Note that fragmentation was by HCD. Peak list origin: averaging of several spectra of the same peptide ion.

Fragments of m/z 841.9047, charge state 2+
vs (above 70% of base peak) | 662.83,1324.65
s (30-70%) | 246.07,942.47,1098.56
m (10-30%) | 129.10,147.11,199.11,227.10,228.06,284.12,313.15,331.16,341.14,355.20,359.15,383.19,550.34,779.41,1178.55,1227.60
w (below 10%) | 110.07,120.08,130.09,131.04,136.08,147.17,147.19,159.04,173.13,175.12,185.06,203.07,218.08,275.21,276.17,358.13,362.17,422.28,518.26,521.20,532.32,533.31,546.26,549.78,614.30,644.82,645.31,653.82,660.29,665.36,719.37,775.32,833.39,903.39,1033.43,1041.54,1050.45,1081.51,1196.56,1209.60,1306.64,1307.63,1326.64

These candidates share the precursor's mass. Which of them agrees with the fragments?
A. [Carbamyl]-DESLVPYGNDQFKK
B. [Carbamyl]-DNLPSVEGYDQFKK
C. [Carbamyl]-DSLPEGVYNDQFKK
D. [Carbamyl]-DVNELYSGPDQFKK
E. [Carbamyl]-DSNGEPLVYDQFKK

C, which is [Carbamyl]-DSLPEGVYNDQFKK. How many b and y ions match? 7 for A, 6 for B, 18 for C, 7 for D and 8 for E.

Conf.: secure
What each peak is: F immonium = 120.08, y(1)-H2O = 129.10, y(1)-NH3 = 130.09, a(1) = 131.04, Y immonium = 136.08, y(1) = 147.11, b(1) = 159.04, internal-PE-CO = 199.11, a(2) = 218.08, internal-PE = 227.10, b(2)-H2O = 228.06, b(2) = 246.07, y(2) = 275.21, internal-FK = 276.17, internal-PEG = 284.12, a(3) = 331.16, b(3)-H2O = 341.14, internal-NDQ = 358.13, b(3) = 359.15, internal-PEGV = 383.19, y(3) = 422.28, internal-YNDQ = 521.20, y(4)-H2O = 532.32, y(4)-NH3 = 533.31, internal-PEGVY = 546.26, y(9)++ = 549.78, y(4) = 550.34, y(10)++ = 614.30, y(11)-H2O++ = 653.82, y(11)++ = 662.83, y(5) = 665.36, y(12)++ = 719.37, y(6) = 779.41, precursor-NH3++ = 833.39, y(7) = 942.47, y(8) = 1041.54, y(9) = 1098.56, y(10) = 1227.60, y(11)-H2O = 1306.64, y(11)-NH3 = 1307.63, y(11) = 1324.65